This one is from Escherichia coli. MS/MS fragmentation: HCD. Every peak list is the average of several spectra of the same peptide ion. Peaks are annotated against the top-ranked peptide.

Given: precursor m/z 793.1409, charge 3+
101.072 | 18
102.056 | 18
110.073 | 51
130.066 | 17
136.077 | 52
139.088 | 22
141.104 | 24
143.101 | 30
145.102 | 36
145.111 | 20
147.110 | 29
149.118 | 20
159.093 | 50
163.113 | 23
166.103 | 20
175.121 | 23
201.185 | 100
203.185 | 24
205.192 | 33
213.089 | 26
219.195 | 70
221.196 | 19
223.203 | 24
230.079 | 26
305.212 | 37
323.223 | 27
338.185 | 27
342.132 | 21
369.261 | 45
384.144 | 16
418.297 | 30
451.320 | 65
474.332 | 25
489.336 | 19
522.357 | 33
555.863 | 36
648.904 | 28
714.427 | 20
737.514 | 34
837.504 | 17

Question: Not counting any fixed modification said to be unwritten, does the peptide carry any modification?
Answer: Yes. Present: an iTRAQ 8-plex tag on the N-terminus, an iTRAQ 8-plex tag on K1 and an iTRAQ 8-plex tag on K12.

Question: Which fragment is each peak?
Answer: y1 +K(itraq8) (451.32) | y2 +A (522.36) | y5 +SEV (837.50) | b1 +(itraq8)-K(itraq8) (737.51) | b1^2+ (369.26) | b3^2+ +PI (474.33) | b4^2+ +Y (555.86) | b5^2+ +W (648.90) | b6^2+ +M (714.43) | immonium E (102.06) | immonium Y (136.08) | immonium W (159.09) | cleaved tag (305.21)

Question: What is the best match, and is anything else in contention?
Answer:
* (itraq8)-K(itraq8)PIYWMLSEVAK(itraq8) | very high

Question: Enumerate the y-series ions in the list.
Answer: y1, y2 and y5.